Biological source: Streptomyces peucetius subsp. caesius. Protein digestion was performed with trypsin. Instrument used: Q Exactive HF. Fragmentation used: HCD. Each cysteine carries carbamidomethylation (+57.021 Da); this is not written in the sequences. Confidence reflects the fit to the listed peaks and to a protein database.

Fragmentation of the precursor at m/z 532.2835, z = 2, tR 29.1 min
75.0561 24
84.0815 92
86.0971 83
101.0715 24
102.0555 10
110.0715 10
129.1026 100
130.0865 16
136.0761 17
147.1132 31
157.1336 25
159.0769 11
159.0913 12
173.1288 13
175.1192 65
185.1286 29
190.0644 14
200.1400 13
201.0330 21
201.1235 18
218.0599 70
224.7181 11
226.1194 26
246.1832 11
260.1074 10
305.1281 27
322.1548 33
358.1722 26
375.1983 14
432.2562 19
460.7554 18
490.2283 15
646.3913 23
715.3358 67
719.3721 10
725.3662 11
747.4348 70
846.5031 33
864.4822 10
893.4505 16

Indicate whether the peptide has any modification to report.
Negative.

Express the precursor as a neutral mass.
Subtract 1.00728 from the m/z and multiply the result by 2: 1062.552 Da.

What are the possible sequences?
  GCVTITGTVR (99%)

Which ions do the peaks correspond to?
- Imm-L/I, 86.10
- y1, 175.12
- a2, 190.06
- b2, 218.06
- y4, 432.26
- y6, 646.39
- y7, 747.43
- y8, 846.50